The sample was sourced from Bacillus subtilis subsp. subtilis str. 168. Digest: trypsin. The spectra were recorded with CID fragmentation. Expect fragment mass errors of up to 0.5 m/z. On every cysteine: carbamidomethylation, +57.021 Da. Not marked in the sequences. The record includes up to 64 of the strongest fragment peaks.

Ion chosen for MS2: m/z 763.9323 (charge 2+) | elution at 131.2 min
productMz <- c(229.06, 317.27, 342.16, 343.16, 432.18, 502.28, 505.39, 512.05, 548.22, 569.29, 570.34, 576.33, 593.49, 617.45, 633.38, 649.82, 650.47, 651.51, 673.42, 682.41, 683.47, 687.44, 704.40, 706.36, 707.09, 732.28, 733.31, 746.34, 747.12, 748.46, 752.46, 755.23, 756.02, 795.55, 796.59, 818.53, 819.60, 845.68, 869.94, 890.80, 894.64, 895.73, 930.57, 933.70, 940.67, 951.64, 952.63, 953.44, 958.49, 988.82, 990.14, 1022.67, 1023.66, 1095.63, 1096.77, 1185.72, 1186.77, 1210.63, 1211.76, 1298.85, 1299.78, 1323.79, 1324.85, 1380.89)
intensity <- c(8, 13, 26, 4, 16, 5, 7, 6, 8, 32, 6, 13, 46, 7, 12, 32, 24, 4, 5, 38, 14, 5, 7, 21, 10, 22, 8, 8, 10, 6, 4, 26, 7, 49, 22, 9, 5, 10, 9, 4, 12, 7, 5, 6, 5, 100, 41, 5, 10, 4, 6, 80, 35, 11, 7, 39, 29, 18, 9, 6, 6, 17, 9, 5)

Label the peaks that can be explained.
y3+ +LGK 317.27, y4+ +D 432.18, y5+ +H 569.29, y6+ +L 682.41, y7+ +I 795.55, y8+ +V 894.64, y9+ +G 951.64, y10+ +A 1022.67, y10++ 512.05, y11+ +Y 1185.72, y11++ 593.49, y12+ +L 1298.85, y12++ 649.82, y13++ +L 706.36, b2+ +DL 229.06, b3+ +L 342.16, b4+ +Y 505.39, b5+ +A 576.33, b6+ +G 633.38, b8+ +VI 845.68, b9+ +L 958.49, b10+ +H 1095.63, b11+ +D 1210.63, b12+ +L 1323.79, b13+ +G 1380.89, y9-H2O+ 933.70, b9-H2O+ 940.67, a7+ 704.40, a9+ 930.57, p-H2O++ 755.23, y5+ 13C 570.34, y6+ 13C 683.47, y7+ 13C 796.59, y8+ 13C 895.73, y9+ 13C 952.63, y10+ 13C 1023.66, b10+ 13C 1096.77, y11+ 13C 1186.77, b11+ 13C 1211.76, b12+ 13C 1324.85

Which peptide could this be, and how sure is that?
DLLYAGVILHDLGK (very strong, 99%)

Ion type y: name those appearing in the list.
y3, y4, y5, y6, y7, y8, y9, y10, y11, y12 and y13.

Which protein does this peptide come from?
3'-5' exoribonuclease YhaM (yhaM, O07521), residues 184 to 197.

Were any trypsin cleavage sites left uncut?
Zero.